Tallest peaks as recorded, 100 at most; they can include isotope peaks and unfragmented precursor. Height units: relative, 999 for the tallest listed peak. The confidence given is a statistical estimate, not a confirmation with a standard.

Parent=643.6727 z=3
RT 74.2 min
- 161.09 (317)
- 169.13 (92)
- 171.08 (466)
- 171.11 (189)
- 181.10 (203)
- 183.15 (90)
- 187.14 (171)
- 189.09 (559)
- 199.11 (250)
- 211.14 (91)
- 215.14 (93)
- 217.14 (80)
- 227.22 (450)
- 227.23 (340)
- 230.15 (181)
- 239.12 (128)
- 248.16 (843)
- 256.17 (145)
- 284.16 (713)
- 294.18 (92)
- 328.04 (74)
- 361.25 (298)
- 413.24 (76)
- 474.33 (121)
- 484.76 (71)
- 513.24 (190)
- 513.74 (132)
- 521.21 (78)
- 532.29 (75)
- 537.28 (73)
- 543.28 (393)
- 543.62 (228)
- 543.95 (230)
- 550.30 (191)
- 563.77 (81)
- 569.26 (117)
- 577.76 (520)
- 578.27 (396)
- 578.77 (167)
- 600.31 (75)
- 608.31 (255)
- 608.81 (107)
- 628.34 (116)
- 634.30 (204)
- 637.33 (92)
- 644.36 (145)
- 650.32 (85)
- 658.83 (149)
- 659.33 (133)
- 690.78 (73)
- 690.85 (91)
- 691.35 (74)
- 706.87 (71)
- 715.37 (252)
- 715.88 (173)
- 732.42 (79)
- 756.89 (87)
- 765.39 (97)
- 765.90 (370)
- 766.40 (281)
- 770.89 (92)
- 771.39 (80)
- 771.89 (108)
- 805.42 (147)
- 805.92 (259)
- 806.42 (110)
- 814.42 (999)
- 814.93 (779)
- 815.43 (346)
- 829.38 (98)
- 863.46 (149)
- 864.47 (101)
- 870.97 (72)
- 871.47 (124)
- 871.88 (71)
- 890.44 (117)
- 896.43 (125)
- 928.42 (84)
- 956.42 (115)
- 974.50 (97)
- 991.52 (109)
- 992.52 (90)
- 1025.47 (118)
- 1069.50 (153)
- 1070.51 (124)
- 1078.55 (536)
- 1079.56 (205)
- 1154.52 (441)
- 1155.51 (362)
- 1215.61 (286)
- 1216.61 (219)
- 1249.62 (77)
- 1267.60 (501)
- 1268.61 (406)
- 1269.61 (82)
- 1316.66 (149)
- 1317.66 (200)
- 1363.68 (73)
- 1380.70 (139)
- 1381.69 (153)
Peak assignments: y2 +TK at 248.16; y3 +I at 361.25; y4 +I at 474.33; y6 +EE at 732.42; y7 +M at 863.46; y8 +Q at 991.52; y9 +S at 1078.55; y10 +H at 1215.61; y10(2+) at 608.31; y11 +T at 1316.66; y11(2+) at 658.83; y12(2+) +L at 715.37; y13(2+) +T at 765.90; y14(2+) +P at 814.42; y14(3+) at 543.28; y15(2+) +I at 870.97; b2 +ST at 189.09; y2-H2O at 230.15; y8-NH3 at 974.50; y11-NH3(2+) at 650.32; y13-H2O(2+) at 756.89; y14-H2O(2+) at 805.42; b2-H2O at 171.08; b3-H2O at 284.16; a2 at 161.09; int PT-CO at 171.11; int PT-H2O at 181.10; int IP-CO at 183.15; int TI-CO at 187.14; int PT at 199.11; int IP at 211.14; int TI at 215.14; int TH at 239.12; int TIPT at 413.24; int PTLTH at 550.30; int PTLTHS at 637.33; y14(3+)+i at 543.62; y14(3+)+2i at 543.95; y10(2+)+i at 608.81; y11(2+)+i at 659.33; y12(2+)+i at 715.88; y13(2+)+i at 766.40; y14-H2O(2+)+i at 805.92; y14-H2O(2+)+2i at 806.42; y14(2+)+i at 814.93; y14(2+)+2i at 815.43; y7+i at 864.47; y15(2+)+i at 871.47; y8+i at 992.52; y9+i at 1079.56; y10+i at 1216.61; y11+i at 1317.66
Peptide matches:
1. STIPTLTHSQMEEIITK	confident
Theoretical neutral mass: 1927.9925 Da
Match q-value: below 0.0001
Source protein: TBC1 domain family member 4 (tbc1d4, A0A8M1RM25)
Protein positions: 1095-1111
Measured neutral mass: 1927.996 Da
Order not shown by the fragments: S1-T2, T16-K17

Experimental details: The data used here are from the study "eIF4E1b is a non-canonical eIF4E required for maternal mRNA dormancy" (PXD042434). The analysed material came from Danio rerio. Proteins were cut into peptides with trypsin. Ions fragmented via HCD.